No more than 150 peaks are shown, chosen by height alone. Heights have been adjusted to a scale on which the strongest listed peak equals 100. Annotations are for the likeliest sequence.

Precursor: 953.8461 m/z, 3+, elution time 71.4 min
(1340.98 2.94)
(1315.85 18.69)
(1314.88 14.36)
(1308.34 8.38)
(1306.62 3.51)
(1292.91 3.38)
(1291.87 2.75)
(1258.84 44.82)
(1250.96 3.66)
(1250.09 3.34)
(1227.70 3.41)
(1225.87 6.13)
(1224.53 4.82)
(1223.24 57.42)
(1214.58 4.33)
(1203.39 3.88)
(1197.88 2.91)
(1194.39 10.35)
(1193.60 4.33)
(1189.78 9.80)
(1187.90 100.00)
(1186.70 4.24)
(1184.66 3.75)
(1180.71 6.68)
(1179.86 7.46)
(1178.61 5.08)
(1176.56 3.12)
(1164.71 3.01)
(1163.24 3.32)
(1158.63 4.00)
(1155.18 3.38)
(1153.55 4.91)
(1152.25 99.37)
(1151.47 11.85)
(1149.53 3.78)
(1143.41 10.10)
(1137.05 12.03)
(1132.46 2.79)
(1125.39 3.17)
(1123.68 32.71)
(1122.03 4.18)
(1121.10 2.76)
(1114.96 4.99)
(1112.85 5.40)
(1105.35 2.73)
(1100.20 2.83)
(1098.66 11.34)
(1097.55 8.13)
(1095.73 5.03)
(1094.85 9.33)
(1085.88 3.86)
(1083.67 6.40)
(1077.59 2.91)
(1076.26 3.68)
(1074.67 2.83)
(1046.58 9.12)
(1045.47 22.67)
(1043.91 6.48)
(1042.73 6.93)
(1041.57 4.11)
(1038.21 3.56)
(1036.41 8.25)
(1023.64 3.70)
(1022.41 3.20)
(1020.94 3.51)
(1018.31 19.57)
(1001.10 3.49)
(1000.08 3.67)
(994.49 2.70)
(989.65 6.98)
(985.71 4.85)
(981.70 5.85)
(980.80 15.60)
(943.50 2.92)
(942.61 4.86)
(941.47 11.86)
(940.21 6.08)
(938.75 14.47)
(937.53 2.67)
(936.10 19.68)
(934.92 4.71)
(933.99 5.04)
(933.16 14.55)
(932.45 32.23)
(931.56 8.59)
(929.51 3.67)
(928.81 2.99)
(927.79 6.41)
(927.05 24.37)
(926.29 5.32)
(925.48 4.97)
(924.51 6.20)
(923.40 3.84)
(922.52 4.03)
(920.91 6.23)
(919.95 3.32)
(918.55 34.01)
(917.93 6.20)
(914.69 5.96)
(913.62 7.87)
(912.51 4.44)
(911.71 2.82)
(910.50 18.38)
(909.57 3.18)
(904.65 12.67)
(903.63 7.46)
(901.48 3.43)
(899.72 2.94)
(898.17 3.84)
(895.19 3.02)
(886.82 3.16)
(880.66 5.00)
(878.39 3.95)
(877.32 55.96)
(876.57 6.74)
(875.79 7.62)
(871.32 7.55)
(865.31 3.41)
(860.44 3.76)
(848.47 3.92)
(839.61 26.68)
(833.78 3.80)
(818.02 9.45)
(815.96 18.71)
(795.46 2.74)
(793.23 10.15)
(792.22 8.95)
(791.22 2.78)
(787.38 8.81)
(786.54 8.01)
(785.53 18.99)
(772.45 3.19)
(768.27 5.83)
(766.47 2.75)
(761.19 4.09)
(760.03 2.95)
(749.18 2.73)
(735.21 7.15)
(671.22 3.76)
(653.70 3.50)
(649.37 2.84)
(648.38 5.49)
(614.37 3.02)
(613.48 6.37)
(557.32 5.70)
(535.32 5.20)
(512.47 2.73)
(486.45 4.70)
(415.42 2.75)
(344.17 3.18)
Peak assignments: 535.32 (y5) | 557.32 (b6) | 648.38 (y6) | 649.37 (y6 M+1) | 785.53 (y7) | 786.54 (y7 M+1) | 792.22 (y22 3+) | 815.96 (y23 3+) | 818.02 (b16 2+) | 839.61 (y24 3+ or y15-H2O 2+) | 877.32 (y25 3+) | 913.62 (y8) | 1036.41 (b11) | 1041.57 (y9) | 1045.47 (y18 2+) | 1097.55 (b21-H2O 2+) | 1123.68 (y20 2+) | 1152.25 (y21 2+) | 1187.90 (y22 2+) | 1223.24 (y23 2+) | 1258.84 (y24 2+)
Ranking:
  MVLAAAGGVEHQQ(+0.98)LLDLAQKHLSSVSR	60%
  MVLAAAGGVEHQ(+0.98)QLLDLAQKHLSSVSR	25%
Same sequence; the site is what is uncertain.
Protein match: Cytochrome b-c1 complex subunit 1, mitochondrial (Uqcrc1, Q9CZ13)

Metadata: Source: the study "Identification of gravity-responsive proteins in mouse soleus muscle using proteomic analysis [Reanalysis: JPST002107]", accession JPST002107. The sample is from Mus musculus. Protein digestion was performed with trypsin. Mass spectrometer: LTQ Orbitrap Elite. Fragmentation method: CID. Fragment tolerance: 0.5 m/z.